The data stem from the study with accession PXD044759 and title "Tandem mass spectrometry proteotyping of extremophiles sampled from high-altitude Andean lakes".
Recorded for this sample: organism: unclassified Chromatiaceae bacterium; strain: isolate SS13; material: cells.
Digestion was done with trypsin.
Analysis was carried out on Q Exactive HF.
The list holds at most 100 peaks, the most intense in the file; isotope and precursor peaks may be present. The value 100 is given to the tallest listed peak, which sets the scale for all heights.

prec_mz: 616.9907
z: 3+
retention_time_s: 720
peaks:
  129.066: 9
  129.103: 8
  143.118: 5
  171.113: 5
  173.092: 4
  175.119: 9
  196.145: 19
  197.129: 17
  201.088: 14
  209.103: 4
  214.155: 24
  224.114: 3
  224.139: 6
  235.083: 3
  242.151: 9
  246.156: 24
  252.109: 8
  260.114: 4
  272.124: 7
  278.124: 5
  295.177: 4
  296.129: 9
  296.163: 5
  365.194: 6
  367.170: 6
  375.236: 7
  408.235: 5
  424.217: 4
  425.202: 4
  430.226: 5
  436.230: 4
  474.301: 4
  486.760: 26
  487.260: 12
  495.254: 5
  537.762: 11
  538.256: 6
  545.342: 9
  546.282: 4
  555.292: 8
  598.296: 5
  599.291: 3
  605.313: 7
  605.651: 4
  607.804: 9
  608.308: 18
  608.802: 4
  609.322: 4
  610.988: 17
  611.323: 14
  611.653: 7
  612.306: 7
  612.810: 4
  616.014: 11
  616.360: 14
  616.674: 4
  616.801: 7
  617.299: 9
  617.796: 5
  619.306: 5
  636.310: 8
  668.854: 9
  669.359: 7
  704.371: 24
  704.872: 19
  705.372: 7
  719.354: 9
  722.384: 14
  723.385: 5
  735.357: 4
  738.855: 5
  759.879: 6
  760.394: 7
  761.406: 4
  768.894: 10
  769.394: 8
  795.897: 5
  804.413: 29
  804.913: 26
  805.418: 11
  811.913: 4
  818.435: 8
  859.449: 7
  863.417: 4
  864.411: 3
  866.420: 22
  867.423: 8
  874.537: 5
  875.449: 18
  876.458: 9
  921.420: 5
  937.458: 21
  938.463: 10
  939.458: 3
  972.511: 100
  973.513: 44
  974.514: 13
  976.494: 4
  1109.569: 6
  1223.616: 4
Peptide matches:
  QIAEAINHPGGSEAVSLR, confident, 99%
Molecular formula: C78H129N25O27; Theoretical neutral mass: 1847.9490 Da; Explained intensity: 64%; Bond coverage: 13 of 17; Neutral mass: 1847.950 Da; Order taken from the database: Q1-I2, G11-E13, S16-L17
Fragment annotation:
m/z 143.118: int(AV-CO)
m/z 171.113: int(AV)
m/z 173.092: int(AE-CO)
m/z 175.119: y(1)
m/z 201.088: int(AE)
m/z 214.155: a(2)
m/z 224.114: int(NH-CO)
m/z 224.139: b(2)-H2O
m/z 242.151: b(2)
m/z 252.109: int(NH)
m/z 272.124: int(AEA)
m/z 295.177: b(3)-H2O
m/z 296.163: b(3)-NH3
m/z 365.194: int(INH)
m/z 375.236: y(3)
m/z 424.217: b(4)-H2O
m/z 425.202: b(4)-NH3
m/z 430.226: b(8)-H2O++
m/z 436.230: int(AINH)
m/z 474.301: y(4)
m/z 486.760: y(10)++
m/z 487.260: y(10)++ isotope
m/z 495.254: b(5)-H2O
m/z 545.342: y(5)
m/z 546.282: y(11)-H2O++
m/z 555.292: y(11)++
m/z 609.322: b(6)-NH3
m/z 610.988: p-H2O+++
m/z 611.323: p-H2O+++ isotope
m/z 611.653: p-H2O+++ 2nd isotope
m/z 612.306: y(12)++
m/z 612.810: y(12)++ isotope
m/z 668.854: y(13)++
m/z 669.359: y(13)++ isotope
m/z 704.371: y(14)++
m/z 704.872: y(14)++ isotope
m/z 705.372: y(14)++ 2nd isotope
m/z 722.384: b(7)-H2O
m/z 723.385: b(7)-H2O isotope
m/z 759.879: y(15)-H2O++
m/z 768.894: y(15)++
m/z 769.394: y(15)++ isotope
m/z 795.897: y(16)-NH3++
m/z 804.413: y(16)++
m/z 804.913: y(16)++ isotope
m/z 805.418: y(16)++ 2nd isotope
m/z 818.435: y(8)
m/z 859.449: b(8)-H2O
m/z 875.449: y(9)
m/z 876.458: y(9) isotope
m/z 972.511: y(10)
m/z 973.513: y(10) isotope
m/z 974.514: y(10) 2nd isotope
m/z 1109.569: y(11)
m/z 1223.616: y(12)
Probable co-eluting peptide: QQIQHFFER, charge 2, m/z 616.81; its peaks: y(4) 598.296, y(5) 735.357, y(6) 863.417, y(7) 976.494